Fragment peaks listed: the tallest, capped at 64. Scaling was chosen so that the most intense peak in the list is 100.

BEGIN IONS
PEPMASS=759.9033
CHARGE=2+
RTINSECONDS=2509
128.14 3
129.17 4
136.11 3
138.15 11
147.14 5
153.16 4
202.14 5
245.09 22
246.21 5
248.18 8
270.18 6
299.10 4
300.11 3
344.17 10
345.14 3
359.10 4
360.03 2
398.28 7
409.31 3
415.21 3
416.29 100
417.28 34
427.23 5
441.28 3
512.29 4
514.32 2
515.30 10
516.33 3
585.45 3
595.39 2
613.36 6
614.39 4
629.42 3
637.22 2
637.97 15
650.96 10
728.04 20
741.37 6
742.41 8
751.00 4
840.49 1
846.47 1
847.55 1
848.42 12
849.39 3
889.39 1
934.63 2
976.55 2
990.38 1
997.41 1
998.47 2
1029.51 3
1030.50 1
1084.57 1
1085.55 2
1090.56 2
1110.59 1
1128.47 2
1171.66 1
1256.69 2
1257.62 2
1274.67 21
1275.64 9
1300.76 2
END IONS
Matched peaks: 147.14: y1 +K | 246.21: y2 +V | 409.31: y3 +Y | 848.42: y8 | 976.55: y9 +K | 1274.67: y12 +PSN | 637.97: y12^2 | 245.09: b2 +[Acetyl]-AM | 1110.59: b11 | 129.17: y1-18 | 515.30: a5 | 751.00: prec-18^2 | 136.11: Imm-Y | 849.39: y8 isotope | 1275.64: y12 isotope
Candidate: [Acetyl]-AMPSNKPLASAYVK - 0.85
Mods: acetylation on the N-terminus
Formula: C68H111N17O20S
Mass error: +0.6 ppm
Intensity explained: 28%
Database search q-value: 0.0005
Source protein: Vitellogenin 2 (vtg2, Q1MTC4)
Position in protein: 719-732
Taxon: Danio rerio
Order not fixed by the main ion series: A1-M2, P3-N5, P7-A11

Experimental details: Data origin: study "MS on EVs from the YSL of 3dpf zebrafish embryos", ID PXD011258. The sample is from Danio rerio. Embryos dissociated with collagenase I; exosomes isolated from supernatant by ultracentrifugation; GFP-trap enrichment; nanoLC C18 100 min gradient on Orbitrap Fusion, HCD with ion trap MS2. Recorded for this sample: material: extracellular vesicles. Digestion protease: trypsin. Instrument used: LTQ Orbitrap. Fragmentation used: HCD. Fragment tolerance: 0.5 m/z.